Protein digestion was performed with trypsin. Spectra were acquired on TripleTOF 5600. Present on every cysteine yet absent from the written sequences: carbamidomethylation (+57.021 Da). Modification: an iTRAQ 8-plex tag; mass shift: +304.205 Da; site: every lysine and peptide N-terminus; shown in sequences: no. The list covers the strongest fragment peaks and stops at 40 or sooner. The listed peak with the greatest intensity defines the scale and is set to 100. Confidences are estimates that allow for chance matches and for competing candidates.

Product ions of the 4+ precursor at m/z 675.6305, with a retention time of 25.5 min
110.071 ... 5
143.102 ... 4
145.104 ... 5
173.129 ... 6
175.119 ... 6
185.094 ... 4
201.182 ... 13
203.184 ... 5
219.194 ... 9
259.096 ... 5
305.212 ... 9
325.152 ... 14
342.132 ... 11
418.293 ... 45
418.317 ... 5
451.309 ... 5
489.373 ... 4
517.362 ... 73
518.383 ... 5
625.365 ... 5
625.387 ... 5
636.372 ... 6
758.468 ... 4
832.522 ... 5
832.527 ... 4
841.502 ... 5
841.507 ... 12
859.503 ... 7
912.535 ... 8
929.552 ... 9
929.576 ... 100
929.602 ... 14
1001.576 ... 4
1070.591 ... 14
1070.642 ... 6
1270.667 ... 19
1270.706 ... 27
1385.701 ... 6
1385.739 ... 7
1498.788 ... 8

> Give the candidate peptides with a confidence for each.
LVPSGTAASLLDPEDPPQKR, probability 0.99

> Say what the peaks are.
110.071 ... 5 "none"
143.102 ... 4 "none"
145.104 ... 5 "none"
173.129 ... 6 "none"
175.119 ... 6 "y1"
185.094 ... 4 "none"
201.182 ... 13 "none"
203.184 ... 5 "none"
219.194 ... 9 "none"
259.096 ... 5 "none"
305.212 ... 9 "cleaved tag"
325.152 ... 14 "none"
342.132 ... 11 "none"
418.293 ... 45 "b1"
418.317 ... 5 "none"
451.309 ... 5 "none"
489.373 ... 4 "a2"
517.362 ... 73 "b2"
518.383 ... 5 "none"
625.365 ... 5 "none"
625.387 ... 5 "none"
636.372 ... 6 "none"
758.468 ... 4 "b5"
832.522 ... 5 "none"
832.527 ... 4 "y4"
841.502 ... 5 "none"
841.507 ... 12 "b6-H2O"
859.503 ... 7 "b6"
912.535 ... 8 "b7-H2O"
929.552 ... 9 "none"
929.576 ... 100 "y5"
929.602 ... 14 "none"
1001.576 ... 4 "b8"
1070.591 ... 14 "b9-H2O"
1070.642 ... 6 "none"
1270.667 ... 19 "none"
1270.706 ... 27 "y8"
1385.701 ... 6 "none"
1385.739 ... 7 "y9"
1498.788 ... 8 "y10"

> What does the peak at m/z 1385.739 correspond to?
m/z 1385.739 corresponds to y9, i.e. the last 9 residues (DPEDPPQKR), charge 1+.